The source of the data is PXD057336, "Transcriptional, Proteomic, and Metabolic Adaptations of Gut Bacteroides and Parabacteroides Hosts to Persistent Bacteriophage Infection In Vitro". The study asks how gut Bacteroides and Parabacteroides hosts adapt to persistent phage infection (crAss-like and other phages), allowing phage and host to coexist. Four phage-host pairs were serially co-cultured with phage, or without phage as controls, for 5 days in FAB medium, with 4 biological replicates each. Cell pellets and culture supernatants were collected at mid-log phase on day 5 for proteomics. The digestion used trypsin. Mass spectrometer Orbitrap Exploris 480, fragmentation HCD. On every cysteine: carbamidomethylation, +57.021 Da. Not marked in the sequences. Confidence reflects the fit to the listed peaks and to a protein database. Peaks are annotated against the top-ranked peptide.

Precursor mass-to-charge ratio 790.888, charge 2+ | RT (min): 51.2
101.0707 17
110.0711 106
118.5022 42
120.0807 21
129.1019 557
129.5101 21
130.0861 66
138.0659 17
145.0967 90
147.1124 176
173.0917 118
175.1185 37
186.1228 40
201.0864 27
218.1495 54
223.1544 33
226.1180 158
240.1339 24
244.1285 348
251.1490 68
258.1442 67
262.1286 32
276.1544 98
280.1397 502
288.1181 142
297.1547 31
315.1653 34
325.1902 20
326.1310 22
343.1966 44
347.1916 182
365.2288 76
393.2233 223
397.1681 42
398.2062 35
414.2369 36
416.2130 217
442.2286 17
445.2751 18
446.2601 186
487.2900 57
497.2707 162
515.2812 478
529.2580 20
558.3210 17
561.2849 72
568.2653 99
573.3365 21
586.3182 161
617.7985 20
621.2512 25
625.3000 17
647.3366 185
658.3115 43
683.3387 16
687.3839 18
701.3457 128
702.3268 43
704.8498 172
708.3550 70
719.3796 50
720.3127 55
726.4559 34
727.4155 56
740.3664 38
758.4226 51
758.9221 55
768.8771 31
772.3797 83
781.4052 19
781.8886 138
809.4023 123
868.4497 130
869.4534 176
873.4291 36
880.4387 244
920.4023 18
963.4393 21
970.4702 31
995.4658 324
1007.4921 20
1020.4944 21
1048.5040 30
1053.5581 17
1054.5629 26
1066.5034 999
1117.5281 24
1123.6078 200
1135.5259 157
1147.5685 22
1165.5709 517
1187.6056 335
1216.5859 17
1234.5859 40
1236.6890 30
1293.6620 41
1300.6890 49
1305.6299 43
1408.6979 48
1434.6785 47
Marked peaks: y1 at 147.1124 | y2 at 276.1544 | y3 at 347.1916 | y4 at 446.2601 | y5 at 561.2849 | y6 at 708.3550 | y7 at 809.4023 | y8 at 880.4387 | y9 at 995.4658 | y10 at 1066.5034 | y11 at 1165.5709 | y12 at 1293.6620 | y12++ at 647.3366 | y13 at 1408.6979 | y13++ at 704.8498 | y14++ at 740.3664 | b2 at 173.0917 | b3 at 288.1181 | b4 at 416.2130 | b5 at 515.2812 | b6 at 586.3182 | b7 at 701.3457 | b8 at 772.3797 | b9 at 873.4291 | b10 at 1020.4944 | b11 at 1135.5259 | b11++ at 568.2653 | b12 at 1234.5859 | b12++ at 617.7985 | b13 at 1305.6299 | b14 at 1434.6785 | y1-H2O at 129.1019 | y1-NH3 at 130.0861 | y2-H2O at 258.1442 | y11-H2O at 1147.5685 | b4-H2O at 398.2062 | b5-H2O at 497.2707 | b7-H2O at 683.3387 | b12-H2O at 1216.5859 | a2 at 145.0967 | a5 at 487.2900 | a6 at 558.3210 | prec-H2O++ at 781.8886 | internal AE at 201.0864 | internal DK at 244.1285 | internal ADK at 315.1653 | internal DKV at 343.1966 | internal ADKV at 414.2369 | imm F at 120.0807
Assignment: TADKVADATFDVAEK
P(correct): 90%
PTMs: none | Elemental formula: C68H109N17O26 | Calculated mass: 1579.7730 Da | Intensity explained: 68% | Cleavages seen: 14 of 14 | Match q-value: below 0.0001 | Order not shown by the fragments: none
Apparently also in the isolation window: AAHLPEQM(ox)IQNIAK (2+, m/z 790.41): y2 at 218.1495 | b3 at 280.1397 | b4 at 393.2233 | y4 at 445.2751 | y5 at 573.3365 | b9 at 1007.4921 | y10 at 1187.6056 | y11 at 1300.6890